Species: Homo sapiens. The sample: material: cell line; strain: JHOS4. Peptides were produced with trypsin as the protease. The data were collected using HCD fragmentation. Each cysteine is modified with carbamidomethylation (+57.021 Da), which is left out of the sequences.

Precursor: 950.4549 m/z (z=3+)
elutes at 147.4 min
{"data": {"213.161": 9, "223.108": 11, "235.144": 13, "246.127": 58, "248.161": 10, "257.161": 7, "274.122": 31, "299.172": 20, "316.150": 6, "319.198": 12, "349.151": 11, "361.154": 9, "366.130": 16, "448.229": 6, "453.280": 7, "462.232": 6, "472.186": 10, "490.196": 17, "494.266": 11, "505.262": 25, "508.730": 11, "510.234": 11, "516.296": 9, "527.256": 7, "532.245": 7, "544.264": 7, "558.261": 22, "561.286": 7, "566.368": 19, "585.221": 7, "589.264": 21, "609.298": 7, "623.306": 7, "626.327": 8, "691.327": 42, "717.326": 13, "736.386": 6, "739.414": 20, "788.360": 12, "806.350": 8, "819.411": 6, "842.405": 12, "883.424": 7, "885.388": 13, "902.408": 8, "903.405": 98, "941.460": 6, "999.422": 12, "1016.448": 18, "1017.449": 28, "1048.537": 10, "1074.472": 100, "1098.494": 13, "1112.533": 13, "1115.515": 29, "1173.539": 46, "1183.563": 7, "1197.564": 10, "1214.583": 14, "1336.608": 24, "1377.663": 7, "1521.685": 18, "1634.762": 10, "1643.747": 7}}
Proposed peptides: {"CISEVQANNVVLGQYVGNPDGEGEATK picked at isotope +1": "90%"}
Modified residues: only the fixed ones
Molecular formula: C119H190N34O45S
Theoretical neutral mass: 2847.3345 Da
Backbone bonds with an ion: 21 of 26
Residues whose order the peaks leave open: C1-I2, G13-Q14, G21-E22, G23-E24, T26-K27
Peak labels: {"y2": 248.161, "y3": 319.198, "y5": 505.262, "y7": 691.327, "y8": 806.350, "y9": 903.405, "y10": 1017.449, "y11": 1074.472, "y12": 1173.539, "y13": 1336.608, "y15": 1521.685, "y16": 1634.762, "b2": 274.122, "b3": 361.154, "b4": 490.196, "b5": 589.264, "b6": 717.326, "b7": 788.360, "b8": 902.408, "b9": 1016.448, "b10": 1115.515, "b11": 1214.583, "b4-H2O": 472.186, "b9-NH3": 999.422, "b10-NH3": 1098.494, "b11-NH3": 1197.564, "a2": 246.127, "int. VL": 213.161, "int. VQA": 299.172, "int. SEV": 316.150, "int. GQY": 349.151, "int. LGQY": 462.232}